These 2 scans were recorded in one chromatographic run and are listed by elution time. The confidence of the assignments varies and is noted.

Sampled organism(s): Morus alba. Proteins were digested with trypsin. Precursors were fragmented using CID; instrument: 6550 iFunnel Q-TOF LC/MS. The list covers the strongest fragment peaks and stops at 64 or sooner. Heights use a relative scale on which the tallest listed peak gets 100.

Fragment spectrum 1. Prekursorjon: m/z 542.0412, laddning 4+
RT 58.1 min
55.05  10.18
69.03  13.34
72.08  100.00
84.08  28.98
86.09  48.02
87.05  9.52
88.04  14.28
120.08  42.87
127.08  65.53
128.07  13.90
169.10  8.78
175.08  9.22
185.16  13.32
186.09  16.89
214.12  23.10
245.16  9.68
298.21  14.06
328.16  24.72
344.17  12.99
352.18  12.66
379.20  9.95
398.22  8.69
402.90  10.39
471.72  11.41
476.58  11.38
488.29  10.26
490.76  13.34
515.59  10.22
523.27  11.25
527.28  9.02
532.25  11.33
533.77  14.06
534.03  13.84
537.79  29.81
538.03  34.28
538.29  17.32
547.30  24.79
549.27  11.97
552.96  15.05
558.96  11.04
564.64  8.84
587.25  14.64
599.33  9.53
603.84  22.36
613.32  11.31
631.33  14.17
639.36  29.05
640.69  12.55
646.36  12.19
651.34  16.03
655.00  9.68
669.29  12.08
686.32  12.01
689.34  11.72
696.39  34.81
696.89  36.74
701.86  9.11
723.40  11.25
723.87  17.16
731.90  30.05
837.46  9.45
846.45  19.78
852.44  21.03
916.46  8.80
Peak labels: 852.44 y6, 490.76 y7^2+ +Q, 547.30 y8^2+ +I, 603.84 y9^2+ +L, 402.90 y9^3+, 639.36 y10^2+ +A, 696.39 y11^2+ +N, 731.90 y12^2+ +A, 613.32 y15^3+ +FGK[Carbamyl], 651.34 y16^3+ +N, 214.12 b2 +VN, 328.16 b3 +N, 532.25 b5 +FG, 352.18 b6^2+ +K[Carbamyl], 527.28 b14^3+, 538.29 y8-H2O^2+, 723.40 y12-NH3^2+, 837.46 y14-NH3^2+, 686.32 b6-NH3, 471.72 b9-NH3^2+, 537.79 p-NH3^4+, 186.09 int(AN), 298.21 int(ALI), 72.08 V immonium, 84.08 K-NH3 immonium, 86.09 L/I immonium, 120.08 F immonium, 696.89 y11^2+ iso1
Best hit: VNNFGK[Carbamyl]ANALIQHEWRPK
How sure: 90%
Mods: carbamylation on K6

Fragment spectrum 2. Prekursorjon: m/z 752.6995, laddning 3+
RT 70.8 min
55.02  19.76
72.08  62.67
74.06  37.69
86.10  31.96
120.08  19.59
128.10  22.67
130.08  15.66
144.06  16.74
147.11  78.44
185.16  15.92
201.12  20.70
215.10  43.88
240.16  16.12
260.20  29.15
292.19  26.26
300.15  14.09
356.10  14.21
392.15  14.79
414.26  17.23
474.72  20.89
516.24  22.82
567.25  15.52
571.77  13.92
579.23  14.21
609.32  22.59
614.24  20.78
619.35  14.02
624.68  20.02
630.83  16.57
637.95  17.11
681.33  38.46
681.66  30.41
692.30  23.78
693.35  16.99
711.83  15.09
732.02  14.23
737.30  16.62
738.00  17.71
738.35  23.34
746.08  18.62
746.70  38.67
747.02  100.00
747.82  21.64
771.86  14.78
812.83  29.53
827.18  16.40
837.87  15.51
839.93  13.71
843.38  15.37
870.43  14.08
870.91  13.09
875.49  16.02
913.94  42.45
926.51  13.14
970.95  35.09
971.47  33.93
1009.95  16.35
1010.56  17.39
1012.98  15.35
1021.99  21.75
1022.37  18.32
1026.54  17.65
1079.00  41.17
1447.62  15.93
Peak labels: none
Best hit: unidentified